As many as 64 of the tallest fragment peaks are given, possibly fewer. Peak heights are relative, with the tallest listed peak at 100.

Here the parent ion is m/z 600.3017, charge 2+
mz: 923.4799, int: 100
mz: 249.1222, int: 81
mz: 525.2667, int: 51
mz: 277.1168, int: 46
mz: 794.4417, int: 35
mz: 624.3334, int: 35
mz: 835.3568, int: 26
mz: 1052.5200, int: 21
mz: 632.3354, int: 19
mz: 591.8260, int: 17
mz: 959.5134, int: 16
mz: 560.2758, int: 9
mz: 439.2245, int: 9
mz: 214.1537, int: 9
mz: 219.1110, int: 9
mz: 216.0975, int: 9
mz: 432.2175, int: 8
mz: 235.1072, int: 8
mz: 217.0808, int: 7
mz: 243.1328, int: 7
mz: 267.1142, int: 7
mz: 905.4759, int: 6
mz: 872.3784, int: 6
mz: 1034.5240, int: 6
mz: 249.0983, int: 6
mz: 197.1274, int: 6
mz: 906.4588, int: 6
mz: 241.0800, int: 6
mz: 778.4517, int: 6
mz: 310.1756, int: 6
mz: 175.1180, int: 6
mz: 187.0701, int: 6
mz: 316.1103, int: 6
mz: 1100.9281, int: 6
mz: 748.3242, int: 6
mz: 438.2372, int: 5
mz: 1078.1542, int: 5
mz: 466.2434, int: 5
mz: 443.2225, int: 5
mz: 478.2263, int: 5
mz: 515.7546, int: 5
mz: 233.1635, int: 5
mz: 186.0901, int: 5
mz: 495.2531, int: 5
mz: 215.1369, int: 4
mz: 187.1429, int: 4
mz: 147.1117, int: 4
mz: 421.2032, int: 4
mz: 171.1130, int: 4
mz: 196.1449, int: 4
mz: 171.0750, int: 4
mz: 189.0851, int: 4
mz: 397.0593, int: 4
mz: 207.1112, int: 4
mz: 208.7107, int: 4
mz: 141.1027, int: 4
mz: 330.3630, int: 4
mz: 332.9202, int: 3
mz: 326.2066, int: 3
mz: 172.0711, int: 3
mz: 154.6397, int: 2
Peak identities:
- 147.1117: y1
- 310.1756: y2
- 438.2372: y3
- 525.2667: y4
- 624.3334: y5
- 794.4417: y7
- 923.4799: y8
- 1052.5200: y9
- 277.1168: b2
- 421.2032: y3-NH3
- 905.4759: y8-H2O
- 906.4588: y8-NH3
- 1034.5240: y9-H2O
- 249.1222: a2
- 171.1130: internal-GL
- 187.0701: internal-EG
- 216.0975: internal-SQ
- 316.1103: internal-EEG
- 478.2263: internal-VSQY
Rank 1: FEEGLVSQYK
Conf.: very high
Formula: C55H82N12O18; Precursor mass error: +1.5 ppm; Protein: Nucleolar complex protein 3 homolog (NOC3L, Q8WTT2); Protein positions: 297-306; Organism: Homo sapiens; Termini: one end was not made by the enzyme; Order not fixed by the main ion series: G4-L5

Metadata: The biological material was derived from Homo sapiens. Conditions of this sample: strain: HCT116; material: cells; treatment: doxorubicin and biotin; dose: doxorubicin 1 µM; biotin 50 µM; time: 24 h; medium: McCoy's 5A with dialyzed FBS; extract: streptavidin enrichment of biotinylated proteins. Protease used: trypsin. These spectra were measured on Q Exactive. Fragment m/z values are singly charged equivalents where a charge could be assigned, and as recorded otherwise.